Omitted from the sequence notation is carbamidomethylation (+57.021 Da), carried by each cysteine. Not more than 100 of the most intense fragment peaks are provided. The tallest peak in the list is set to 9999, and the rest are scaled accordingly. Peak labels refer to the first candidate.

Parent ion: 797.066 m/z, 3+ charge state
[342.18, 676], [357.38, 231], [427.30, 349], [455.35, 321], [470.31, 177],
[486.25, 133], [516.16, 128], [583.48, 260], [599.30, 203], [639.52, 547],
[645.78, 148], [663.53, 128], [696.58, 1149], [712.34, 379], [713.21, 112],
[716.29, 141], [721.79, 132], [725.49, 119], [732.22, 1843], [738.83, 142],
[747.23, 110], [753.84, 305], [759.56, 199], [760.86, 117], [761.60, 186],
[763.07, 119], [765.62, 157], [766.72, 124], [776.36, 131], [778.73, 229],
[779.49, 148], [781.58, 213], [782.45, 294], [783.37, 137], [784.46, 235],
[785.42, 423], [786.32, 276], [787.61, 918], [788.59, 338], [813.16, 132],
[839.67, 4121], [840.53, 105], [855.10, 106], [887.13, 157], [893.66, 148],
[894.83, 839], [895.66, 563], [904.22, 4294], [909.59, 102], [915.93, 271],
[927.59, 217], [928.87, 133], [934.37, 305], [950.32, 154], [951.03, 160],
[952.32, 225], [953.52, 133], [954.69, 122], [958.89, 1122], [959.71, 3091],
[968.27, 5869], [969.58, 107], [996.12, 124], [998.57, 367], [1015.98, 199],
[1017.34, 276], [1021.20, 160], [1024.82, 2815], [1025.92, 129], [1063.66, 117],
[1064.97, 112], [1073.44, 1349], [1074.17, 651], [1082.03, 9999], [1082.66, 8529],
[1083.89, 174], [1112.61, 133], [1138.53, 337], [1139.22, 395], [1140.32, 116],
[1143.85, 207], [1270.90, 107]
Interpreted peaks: 357.38 -> y3 +PLK, 599.30 -> y5 +IE, 639.52 -> y10^2, 696.58 -> y11^2 +N, 732.22 -> y12^2 +A, 839.67 -> y14^2 +SQ, 904.22 -> y15^2 +E, 968.27 -> y16^2 +Q, 1024.82 -> y17^2 +I, 1082.03 -> y18^2 +D, 1138.53 -> y19^2 +I, 342.18 -> b3 +IID, 455.35 -> b4 +I, 583.48 -> b5 +Q, 712.34 -> b6 +E, 927.59 -> b8 +SQ, 998.57 -> b9 +A, 894.83 -> y15-18^2, 958.89 -> y16-18^2, 782.45 -> b7-17, 1073.44 -> y18-18^2 or y18-17^2, 713.21 -> b6+i, 783.37 -> b7-17+i
Top hit: IIDIQESQANCSHFFIEPLK [very strong, 99%]
Chemical formula: C107H165N27O33S; Calculated monoisotopic mass: 2388.1784 Da; Explained intensity: 62%; Bond coverage: 11 of 19; From protein: Tyrosine-protein phosphatase YVH1 (YVH1, Q02256); Protein positions: 270-289; Precursor neutral mass: 2388.176 Da; Residues whose order the peaks leave open: S7-Q8, C11-F15, I16-E17, P18-K20

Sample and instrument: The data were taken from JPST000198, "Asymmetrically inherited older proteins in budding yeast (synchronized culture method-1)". Derived from Saccharomyces cerevisiae. Recorded for this sample: material: daughter cells; treatment: alpha-factor synchronization; time: one cell cycle after G1 release; fraction: fraction 5. Enzyme: trypsin. The spectra were recorded on LTQ Orbitrap. Low-resolution MS/MS; allow 0.5 m/z on fragment masses.